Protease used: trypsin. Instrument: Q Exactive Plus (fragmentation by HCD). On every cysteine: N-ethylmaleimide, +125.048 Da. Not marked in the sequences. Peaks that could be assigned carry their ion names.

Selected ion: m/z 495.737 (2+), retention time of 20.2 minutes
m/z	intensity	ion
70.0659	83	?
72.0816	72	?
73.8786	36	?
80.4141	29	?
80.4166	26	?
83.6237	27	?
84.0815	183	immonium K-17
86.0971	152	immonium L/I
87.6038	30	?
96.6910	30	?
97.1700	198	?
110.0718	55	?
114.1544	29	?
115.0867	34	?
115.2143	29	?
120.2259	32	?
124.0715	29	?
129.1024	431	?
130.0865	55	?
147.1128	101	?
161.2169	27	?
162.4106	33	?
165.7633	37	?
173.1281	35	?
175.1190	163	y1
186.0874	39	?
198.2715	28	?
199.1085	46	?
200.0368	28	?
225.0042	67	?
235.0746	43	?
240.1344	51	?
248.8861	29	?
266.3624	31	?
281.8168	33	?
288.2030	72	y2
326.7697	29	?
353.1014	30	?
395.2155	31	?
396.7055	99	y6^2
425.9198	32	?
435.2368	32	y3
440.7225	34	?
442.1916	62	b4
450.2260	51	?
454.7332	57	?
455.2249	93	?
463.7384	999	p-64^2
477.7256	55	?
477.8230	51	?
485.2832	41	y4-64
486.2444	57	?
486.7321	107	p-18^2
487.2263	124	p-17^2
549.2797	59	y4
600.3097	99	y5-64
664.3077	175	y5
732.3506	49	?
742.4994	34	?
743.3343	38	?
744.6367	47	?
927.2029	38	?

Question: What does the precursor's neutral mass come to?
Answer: Result 989.459 Da; calc: (m/z − 1.00728) × 2.

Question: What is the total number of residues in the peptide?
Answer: A total of 8 residues.

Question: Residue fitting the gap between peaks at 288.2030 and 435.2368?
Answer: A gap of 147.0338 fits methionine (M) with oxidation, residue mass 147.0354.

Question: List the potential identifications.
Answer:
1. [-17.0265]-QSKDNM[+15.9949]LR: firm

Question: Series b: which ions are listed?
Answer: b4.

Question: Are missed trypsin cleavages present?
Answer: 1, after K3.

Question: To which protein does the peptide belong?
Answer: Tripeptidyl-peptidase 2 (TppII, Q9V6K1), residues 616 to 623.